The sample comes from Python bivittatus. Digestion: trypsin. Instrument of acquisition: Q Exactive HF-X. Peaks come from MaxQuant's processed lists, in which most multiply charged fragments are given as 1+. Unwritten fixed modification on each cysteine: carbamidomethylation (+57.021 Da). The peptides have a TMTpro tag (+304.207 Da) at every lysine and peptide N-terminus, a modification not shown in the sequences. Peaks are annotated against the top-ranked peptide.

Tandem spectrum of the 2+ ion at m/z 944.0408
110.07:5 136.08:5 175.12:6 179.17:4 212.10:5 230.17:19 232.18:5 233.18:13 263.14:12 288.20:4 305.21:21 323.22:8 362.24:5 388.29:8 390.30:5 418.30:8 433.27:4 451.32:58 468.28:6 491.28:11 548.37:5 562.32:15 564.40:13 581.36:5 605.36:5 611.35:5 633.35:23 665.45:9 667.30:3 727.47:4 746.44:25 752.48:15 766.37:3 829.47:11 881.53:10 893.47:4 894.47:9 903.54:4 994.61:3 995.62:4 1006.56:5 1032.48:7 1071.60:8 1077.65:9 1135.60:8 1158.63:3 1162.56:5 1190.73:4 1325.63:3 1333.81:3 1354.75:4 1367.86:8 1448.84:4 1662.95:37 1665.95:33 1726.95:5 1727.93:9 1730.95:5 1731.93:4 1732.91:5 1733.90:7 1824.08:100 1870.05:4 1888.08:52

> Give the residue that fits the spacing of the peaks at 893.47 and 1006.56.
The two peaks differ by 113.09; this matches leucine or isoleucine (L/I), residue mass 113.08.

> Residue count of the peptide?
Residues: 12.

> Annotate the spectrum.
mz,ion
451.32,y1+
746.44,b5+
633.35,b4+
305.21,whole tag
752.48,y4+
562.32,b3+
564.40,y2+
491.28,b2+
829.47,b6-CH4SO+
881.53,y5+
665.45,y3+
1077.65,y7-CH4SO+
1135.60,b8+
1071.60,b8-CH4SO+
362.24,b1+
605.36,a4+
1006.56,b7+
1190.73,y8-CH4SO+
893.47,b6+
1158.63,b9-CH4SO+
994.61,y6+

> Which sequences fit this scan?
1) GEAALM(ox)IESTIK (prob. 99%)

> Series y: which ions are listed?
y1, y2, y3, y4, y5 and y6.

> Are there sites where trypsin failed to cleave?
Count: 0.

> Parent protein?
Titin (TTN, A0A9F5I8Y1), residues 1591 to 1602.